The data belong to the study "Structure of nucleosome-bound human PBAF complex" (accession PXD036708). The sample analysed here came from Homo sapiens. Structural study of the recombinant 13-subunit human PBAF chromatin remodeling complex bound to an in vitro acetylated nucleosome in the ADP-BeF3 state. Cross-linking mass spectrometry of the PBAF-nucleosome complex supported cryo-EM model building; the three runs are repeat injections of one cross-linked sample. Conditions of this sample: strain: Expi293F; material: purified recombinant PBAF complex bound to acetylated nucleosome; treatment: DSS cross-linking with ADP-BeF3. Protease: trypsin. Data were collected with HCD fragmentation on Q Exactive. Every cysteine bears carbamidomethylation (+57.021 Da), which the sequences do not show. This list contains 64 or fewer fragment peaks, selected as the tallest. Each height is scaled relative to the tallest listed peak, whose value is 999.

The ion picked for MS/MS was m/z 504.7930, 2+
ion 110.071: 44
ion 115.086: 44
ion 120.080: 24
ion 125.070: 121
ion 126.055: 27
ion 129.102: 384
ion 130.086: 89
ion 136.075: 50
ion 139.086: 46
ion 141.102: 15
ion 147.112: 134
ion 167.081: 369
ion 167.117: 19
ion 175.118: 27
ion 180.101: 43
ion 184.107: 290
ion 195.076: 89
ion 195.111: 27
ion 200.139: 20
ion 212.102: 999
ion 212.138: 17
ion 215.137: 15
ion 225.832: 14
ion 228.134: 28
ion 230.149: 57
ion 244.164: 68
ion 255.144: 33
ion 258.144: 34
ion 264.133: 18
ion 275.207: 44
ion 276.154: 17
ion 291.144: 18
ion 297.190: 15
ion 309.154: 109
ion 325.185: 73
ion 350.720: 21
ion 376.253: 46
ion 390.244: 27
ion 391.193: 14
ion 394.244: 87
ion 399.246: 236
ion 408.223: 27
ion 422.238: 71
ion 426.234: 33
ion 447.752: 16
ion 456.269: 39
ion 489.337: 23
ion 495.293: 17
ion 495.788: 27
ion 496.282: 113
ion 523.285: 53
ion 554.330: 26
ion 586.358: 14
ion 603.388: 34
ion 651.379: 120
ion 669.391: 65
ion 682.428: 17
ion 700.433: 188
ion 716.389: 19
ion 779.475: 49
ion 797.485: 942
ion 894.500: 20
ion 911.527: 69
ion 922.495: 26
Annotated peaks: 147.112 -> y1 +K, 275.207 -> y2 +K, 376.253 -> y3 +T, 489.337 -> y4 +L, 700.433 -> y6 +PN, 350.720 -> y6++, 797.485 -> y7 +P, 399.246 -> y7++, 911.527 -> y8 +N, 456.269 -> y8++, 212.102 -> b2 +PN, 309.154 -> b3 +P, 129.102 -> y1-H2O, 130.086 -> y1-NH3, 586.358 -> y5-NH3, 682.428 -> y6-H2O, 779.475 -> y7-H2O, 390.244 -> y7-H2O++, 894.500 -> y8-NH3, 447.752 -> y8-NH3++, 195.076 -> b2-NH3, 291.144 -> b3-H2O, 184.107 -> a2, 495.788 -> precursor-H2O++, 496.282 -> precursor-NH3++, 167.117 -> internal PP-CO, 195.111 -> internal PP, 200.139 -> internal NL-CO, 212.138 -> internal TK-H2O, 215.137 -> internal LT, 228.134 -> internal NL, 230.149 -> internal TK, 325.185 -> internal PNL, 422.238 -> internal PPNL, 426.234 -> internal PNLT, 523.285 -> internal PPNLT, 554.330 -> internal PNLTK, 651.379 -> internal PPNLTK
Candidate: PNPPNLTKK
Conf.: 0.99
Intensity explained: 78%; Bond coverage: 7 of 8; Source protein: SWI/SNF-related matrix-associated actin-dependent regulator of chromatin subfamily A member 4 (SMARCA4, P51532); Protein positions: 1453-1461; Organism: Homo sapiens; Neutral mass: 1007.571 Da; Order not fixed by the main ion series: P4-N5